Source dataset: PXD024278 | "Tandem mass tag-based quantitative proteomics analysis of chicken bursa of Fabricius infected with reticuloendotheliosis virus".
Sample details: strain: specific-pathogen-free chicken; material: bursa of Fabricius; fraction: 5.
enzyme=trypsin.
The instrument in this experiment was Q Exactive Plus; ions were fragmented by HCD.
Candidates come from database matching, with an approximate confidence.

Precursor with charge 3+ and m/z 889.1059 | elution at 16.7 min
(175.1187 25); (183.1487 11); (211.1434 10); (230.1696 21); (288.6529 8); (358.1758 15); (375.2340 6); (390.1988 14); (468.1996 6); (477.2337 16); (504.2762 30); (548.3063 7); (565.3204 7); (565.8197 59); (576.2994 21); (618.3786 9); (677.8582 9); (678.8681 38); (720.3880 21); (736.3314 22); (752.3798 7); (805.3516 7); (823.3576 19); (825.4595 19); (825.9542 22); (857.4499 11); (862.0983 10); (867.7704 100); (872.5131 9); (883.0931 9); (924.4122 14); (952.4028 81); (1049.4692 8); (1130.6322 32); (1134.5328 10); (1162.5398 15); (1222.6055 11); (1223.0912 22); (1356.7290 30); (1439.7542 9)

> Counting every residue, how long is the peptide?
A total of 19 residues.

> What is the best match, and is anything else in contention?
(tmt)-C(cam)SVC(cam)SEPIM(ox)PEPGK(tmt)DETVR, probability 99%

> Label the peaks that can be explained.
175.1187 y1, 183.1487 int PI-CO, 211.1434 int PI, 230.1696 whole tag, 358.1758 int PIM(ox), 375.2340 y3, 390.1988 b1, 477.2337 b2, 504.2762 y4, 548.3063 a3, 565.8197 y8^2, 576.2994 b3, 678.8681 y10^2, 720.3880 y11-CH4SO^2, 736.3314 b4, 752.3798 y11^2, 805.3516 b5-H2O, 823.3576 b5, 825.4595 y13-CH4SO^2, 825.9542 y13-CH4SO^2 isotope, 857.4499 y13^2, 867.7704 parent-CH4SO^3, 883.0931 parent-H2O^3, 924.4122 a6, 952.4028 b6, 1130.6322 y8, 1162.5398 b8, 1356.7290 y10